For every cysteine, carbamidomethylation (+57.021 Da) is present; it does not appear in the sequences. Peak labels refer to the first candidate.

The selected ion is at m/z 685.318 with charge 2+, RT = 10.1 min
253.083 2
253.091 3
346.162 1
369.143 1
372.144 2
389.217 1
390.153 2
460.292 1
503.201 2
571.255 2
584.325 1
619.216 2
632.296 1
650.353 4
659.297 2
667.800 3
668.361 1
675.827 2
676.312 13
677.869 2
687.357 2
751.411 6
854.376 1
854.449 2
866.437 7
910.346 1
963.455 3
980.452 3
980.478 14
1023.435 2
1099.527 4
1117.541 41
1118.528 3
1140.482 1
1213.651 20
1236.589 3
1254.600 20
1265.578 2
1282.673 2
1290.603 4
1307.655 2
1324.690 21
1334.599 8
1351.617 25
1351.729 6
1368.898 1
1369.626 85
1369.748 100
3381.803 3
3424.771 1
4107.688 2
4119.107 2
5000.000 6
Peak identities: 460.292 y4, 751.411 y6, 866.437 y7, 980.478 y8, 1117.541 y9, 1254.600 y10, 253.091 b2, 390.153 b3, 619.216 b5, 910.346 b7, 1023.435 b8, 963.455 y8-NH3, 1099.527 y9-H2O, 1236.589 y10-H2O, 372.144 b3-H2O, 676.312 precursor-H2O++, 1369.626 precursor
Proposed sequence: DHHNDYQLTAR
Confidence: 99%
Close rivals: none
Share of listed intensity explained: 46%; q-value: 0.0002; Measured neutral mass: 1368.621 Da

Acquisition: The sample is from Adineta vaga. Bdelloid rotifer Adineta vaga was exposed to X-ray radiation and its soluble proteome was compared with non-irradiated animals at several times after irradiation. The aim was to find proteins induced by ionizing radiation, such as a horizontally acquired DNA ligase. Experimental condition: material: whole animal soluble protein extract. The digestion used trypsin. Data were collected on timsTOF Pro.